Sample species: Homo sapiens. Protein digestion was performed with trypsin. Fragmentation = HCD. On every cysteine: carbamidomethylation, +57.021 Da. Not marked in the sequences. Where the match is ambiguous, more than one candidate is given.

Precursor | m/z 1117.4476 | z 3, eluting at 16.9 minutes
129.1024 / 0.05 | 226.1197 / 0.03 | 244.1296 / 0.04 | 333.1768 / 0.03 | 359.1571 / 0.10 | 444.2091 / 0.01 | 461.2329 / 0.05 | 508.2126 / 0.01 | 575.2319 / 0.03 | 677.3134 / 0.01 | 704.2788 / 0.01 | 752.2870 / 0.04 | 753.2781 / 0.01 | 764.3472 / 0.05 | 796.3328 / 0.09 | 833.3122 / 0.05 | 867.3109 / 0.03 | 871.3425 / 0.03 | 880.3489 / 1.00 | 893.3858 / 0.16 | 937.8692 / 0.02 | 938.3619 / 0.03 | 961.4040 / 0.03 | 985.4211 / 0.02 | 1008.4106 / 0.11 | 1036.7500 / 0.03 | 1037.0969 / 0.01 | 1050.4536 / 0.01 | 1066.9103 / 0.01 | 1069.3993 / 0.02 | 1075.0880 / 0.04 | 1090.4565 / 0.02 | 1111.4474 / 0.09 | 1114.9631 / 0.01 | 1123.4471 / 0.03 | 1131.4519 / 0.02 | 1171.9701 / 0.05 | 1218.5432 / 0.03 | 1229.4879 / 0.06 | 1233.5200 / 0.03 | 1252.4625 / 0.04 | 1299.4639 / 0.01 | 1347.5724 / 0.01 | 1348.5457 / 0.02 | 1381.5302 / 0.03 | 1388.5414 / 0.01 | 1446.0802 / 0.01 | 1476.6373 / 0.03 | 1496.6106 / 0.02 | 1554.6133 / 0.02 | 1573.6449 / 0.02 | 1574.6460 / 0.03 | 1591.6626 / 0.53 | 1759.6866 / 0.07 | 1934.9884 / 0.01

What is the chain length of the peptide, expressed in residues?
Number of residues: 29.

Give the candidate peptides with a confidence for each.
KDDSEEEKEKEEDPGSHEEDDESSEQGEK 99%

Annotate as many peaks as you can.
129.10 [y1-H2O], 226.12 [b2-H2O], 244.13 [b2], 333.18 [y3], 359.16 [b3], 444.21 [y4-NH3], 461.23 [y4], 508.21 [internal-PGSHE], 575.23 [b5], 677.31 [y6], 704.28 [b6], 764.35 [y7], 796.33 [b13++], 833.31 [b7], 871.34 [y16-H2O++], 880.35 [y16++], 893.39 [y8], 937.87 [y17++], 961.40 [b8], 985.42 [b17++], 1008.41 [y9], 1066.91 [y19++], 1090.46 [b9], 1111.45 [precursor-H2O+++], 1123.45 [y10], 1171.97 [b20++], 1218.54 [b10], 1229.49 [b21++], 1252.46 [y11], 1347.57 [b11], 1381.53 [y12], 1388.54 [y24++], 1476.64 [b12], 1496.61 [y26++], 1573.64 [b13-H2O], 1574.65 [b13-NH3], 1591.66 [b13], 1759.69 [y16]

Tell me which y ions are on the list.
y3, y4, y6, y7, y8, y9, y10, y11, y12, y16, y17, y19, y24 and y26.